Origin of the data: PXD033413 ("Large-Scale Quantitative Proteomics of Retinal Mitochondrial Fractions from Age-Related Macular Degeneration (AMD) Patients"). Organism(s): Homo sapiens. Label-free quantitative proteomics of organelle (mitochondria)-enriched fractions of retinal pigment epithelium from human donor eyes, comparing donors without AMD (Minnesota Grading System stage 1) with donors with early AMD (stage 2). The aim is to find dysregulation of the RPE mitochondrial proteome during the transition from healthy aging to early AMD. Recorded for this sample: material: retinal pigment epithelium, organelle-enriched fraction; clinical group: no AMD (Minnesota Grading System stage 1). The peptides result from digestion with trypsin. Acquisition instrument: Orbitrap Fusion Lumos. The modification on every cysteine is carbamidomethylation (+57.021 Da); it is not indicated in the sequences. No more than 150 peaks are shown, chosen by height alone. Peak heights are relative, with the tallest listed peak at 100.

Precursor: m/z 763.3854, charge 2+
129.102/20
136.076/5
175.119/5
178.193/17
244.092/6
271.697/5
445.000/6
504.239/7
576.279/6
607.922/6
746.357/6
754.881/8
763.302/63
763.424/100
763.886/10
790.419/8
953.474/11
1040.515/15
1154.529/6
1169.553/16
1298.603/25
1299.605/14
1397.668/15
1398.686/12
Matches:
#1 KVEESYTILCQR (0.99)
Elemental formula: C65H108N18O22S
Calculated monoisotopic mass: 1524.7606 Da
Backbone bonds with an ion: 7 of 11
Protein match: Rho guanine nucleotide exchange factor 12 (ARHGEF12, Q9NZN5)
Fragment annotation:
y1 175.119
y6 790.419
y7 953.474
y8 1040.515
y9 1169.553
y10 1298.603
y11 1397.668
y9-H2O^2 576.279
parent-NH3^2 754.881
Y immonium 136.076
y10+i 1299.605